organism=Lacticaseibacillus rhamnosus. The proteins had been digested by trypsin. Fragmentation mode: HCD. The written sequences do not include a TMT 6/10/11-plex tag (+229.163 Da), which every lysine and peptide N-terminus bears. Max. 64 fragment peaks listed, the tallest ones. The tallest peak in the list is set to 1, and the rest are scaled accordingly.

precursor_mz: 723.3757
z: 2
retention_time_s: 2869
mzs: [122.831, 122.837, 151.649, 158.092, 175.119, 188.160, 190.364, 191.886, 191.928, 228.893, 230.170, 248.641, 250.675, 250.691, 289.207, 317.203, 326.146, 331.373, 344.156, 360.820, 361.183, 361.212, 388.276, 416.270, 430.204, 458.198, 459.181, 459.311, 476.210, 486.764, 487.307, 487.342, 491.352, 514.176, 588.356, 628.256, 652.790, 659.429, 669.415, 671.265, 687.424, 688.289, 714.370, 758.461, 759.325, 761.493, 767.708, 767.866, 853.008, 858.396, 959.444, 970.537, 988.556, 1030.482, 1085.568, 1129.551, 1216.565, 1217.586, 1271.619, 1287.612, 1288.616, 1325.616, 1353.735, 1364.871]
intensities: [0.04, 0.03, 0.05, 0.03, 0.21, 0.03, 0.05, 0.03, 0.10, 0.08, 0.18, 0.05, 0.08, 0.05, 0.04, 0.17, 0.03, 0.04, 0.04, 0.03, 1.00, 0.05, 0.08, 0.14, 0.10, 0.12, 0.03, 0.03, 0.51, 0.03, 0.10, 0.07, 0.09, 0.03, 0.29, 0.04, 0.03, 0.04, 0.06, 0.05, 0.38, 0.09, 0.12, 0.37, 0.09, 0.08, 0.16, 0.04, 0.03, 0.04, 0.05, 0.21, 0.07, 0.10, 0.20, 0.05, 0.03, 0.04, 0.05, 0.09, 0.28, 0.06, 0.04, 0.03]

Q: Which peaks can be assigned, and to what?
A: 361.18 = y(3)+, 476.21 = y(4)+, 687.42 = b(5)+, 758.46 = b(6)+, 588.36 = b(4)+, 175.12 = y(1)+, 970.54 = b(8)+, 1085.57 = b(9)+, 230.17 = cleaved tag, 317.20 = b(1)+, 416.27 = b(2)+, 714.37 = prec-H2O++, 458.20 = y(4)-H2O+, 487.31 = b(3)+, 1030.48 = y(10)+, 688.29 = y(6)+, 759.33 = y(7)+, 388.28 = a(2)+, 669.42 = b(5)-H2O+, 671.27 = y(6)-NH3+, 959.44 = y(9)+, 1129.55 = y(11)+, 344.16 = y(3)-NH3+, 289.21 = a(1)+, 858.40 = y(8)+, 659.43 = a(5)+, 459.31 = a(3)+, 459.18 = y(4)-NH3+, 514.18 = int(PDN[Deamidated]GE), 158.09 = y(1)-NH3+

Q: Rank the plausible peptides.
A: SVATVAPDN[Deamidated]GER, 0.99

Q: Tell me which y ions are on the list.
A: y1, y3, y4, y6, y7, y8, y9, y10 and y11.